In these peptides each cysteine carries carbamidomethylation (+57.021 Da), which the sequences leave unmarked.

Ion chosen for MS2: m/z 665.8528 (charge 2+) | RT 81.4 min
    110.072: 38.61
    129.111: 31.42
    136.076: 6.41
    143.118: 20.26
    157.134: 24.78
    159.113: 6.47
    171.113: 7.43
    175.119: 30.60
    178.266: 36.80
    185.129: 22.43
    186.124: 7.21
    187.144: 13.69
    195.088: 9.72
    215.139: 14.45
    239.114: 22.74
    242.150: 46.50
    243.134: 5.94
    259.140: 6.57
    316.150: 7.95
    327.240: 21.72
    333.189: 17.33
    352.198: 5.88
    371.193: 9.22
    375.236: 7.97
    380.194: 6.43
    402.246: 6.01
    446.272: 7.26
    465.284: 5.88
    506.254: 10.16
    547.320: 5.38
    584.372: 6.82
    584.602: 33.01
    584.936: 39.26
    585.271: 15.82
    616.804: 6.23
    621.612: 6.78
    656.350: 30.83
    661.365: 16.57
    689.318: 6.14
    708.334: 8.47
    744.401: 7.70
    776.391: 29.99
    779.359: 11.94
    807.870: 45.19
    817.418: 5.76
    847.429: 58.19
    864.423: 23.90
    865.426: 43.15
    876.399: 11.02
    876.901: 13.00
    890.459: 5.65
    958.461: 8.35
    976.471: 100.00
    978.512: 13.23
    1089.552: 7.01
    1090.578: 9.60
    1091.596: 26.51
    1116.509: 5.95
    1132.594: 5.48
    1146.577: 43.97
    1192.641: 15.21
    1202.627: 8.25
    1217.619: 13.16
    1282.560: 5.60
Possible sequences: {"IAGIEADNTASIR": "99%"}
Precursor error: +1.7 ppm
Explained intensity: 37%
Backbone bonds with an ion: 11 of 12
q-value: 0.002
Precursor neutral mass: 1329.691 Da
Termini: one end was not made by the enzyme
Order taken from the database: S11-I12
Peak labels:
    110.072: 38.61 ?
    129.111: 31.42 ?
    136.076: 6.41 ?
    143.118: 20.26 ?
    157.134: 24.78 a(2)
    159.113: 6.47 ?
    171.113: 7.43 ?
    175.119: 30.60 y(1)
    178.266: 36.80 ?
    185.129: 22.43 b(2)
    186.124: 7.21 ?
    187.144: 13.69 ?
    195.088: 9.72 ?
    215.139: 14.45 ?
    239.114: 22.74 ?
    242.150: 46.50 b(3)
    243.134: 5.94 ?
    259.140: 6.57 ?
    316.150: 7.95 ?
    327.240: 21.72 ?
    333.189: 17.33 ?
    352.198: 5.88 ?
    371.193: 9.22 int(AGIE)
    375.236: 7.97 y(3)
    380.194: 6.43 ?
    402.246: 6.01 ?
    446.272: 7.26 y(4)
    465.284: 5.88 ?
    506.254: 10.16 ?
    547.320: 5.38 y(5)
    584.372: 6.82 ?
    584.602: 33.01 ?
    584.936: 39.26 ?
    585.271: 15.82 ?
    616.804: 6.23 ?
    621.612: 6.78 ?
    656.350: 30.83 ?
    661.365: 16.57 y(6)
    689.318: 6.14 ?
    708.334: 8.47 ?
    744.401: 7.70 ?
    776.391: 29.99 y(7)
    779.359: 11.94 ?
    807.870: 45.19 ?
    817.418: 5.76 ?
    847.429: 58.19 y(8)
    864.423: 23.90 ?
    865.426: 43.15 ?
    876.399: 11.02 ?
    876.901: 13.00 ?
    890.459: 5.65 ?
    958.461: 8.35 y(9)-H2O
    976.471: 100.00 y(9)
    978.512: 13.23 ?
    1089.552: 7.01 y(10)
    1090.578: 9.60 ?
    1091.596: 26.51 ?
    1116.509: 5.95 ?
    1132.594: 5.48 ?
    1146.577: 43.97 y(11)
    1192.641: 15.21 ?
    1202.627: 8.25 ?
    1217.619: 13.16 y(12)
    1282.560: 5.60 ?

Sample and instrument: Organism(s): Rhizobium etli CFN 42. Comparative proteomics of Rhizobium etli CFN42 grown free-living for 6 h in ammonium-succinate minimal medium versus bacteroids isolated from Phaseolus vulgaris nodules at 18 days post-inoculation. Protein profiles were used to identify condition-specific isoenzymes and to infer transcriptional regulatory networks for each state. Experimental condition: strain: CFN42; material: free-living cells; setting: free-living culture; time: 6 h growth; medium: minimal medium with ammonium chloride and succinate. Proteolytic enzyme: trypsin. Acquired on LTQ with HCD.